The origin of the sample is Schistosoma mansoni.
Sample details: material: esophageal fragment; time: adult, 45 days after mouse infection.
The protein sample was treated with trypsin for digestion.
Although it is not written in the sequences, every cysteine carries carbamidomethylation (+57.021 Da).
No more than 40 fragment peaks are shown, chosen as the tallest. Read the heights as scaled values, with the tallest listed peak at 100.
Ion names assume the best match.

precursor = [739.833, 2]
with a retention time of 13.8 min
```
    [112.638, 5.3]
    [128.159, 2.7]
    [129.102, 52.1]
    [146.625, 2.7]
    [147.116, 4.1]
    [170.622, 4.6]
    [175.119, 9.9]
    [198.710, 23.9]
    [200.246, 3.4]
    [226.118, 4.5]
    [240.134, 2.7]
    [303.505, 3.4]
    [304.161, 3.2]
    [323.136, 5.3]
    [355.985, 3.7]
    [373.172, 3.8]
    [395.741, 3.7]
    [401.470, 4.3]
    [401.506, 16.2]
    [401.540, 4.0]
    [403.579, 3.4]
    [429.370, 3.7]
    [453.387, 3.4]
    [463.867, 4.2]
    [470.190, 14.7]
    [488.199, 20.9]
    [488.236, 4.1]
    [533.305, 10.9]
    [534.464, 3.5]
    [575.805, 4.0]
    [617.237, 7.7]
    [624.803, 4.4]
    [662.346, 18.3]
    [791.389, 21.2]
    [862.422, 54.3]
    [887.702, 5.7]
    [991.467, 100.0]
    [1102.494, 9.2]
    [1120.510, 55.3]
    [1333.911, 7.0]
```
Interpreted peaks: 175.119 y1, 304.161 y2, 533.305 y4, 662.346 y5, 791.389 y6, 862.422 y7, 991.467 y8, 1120.510 y9, 624.803 y10²⁺, 488.199 b4, 617.237 b5, 1102.494 y9-H2O, 470.190 b4-H2O, 373.172 int. DKE, 488.236 int. EETK
Putative peptide: DDKEEAEETKER (prob. 99%)
Mods: none | Formula: C58H95N17O28 | Calculated mass: 1477.6532 Da | Explained intensity: 65% | Precursor neutral mass: 1477.651 Da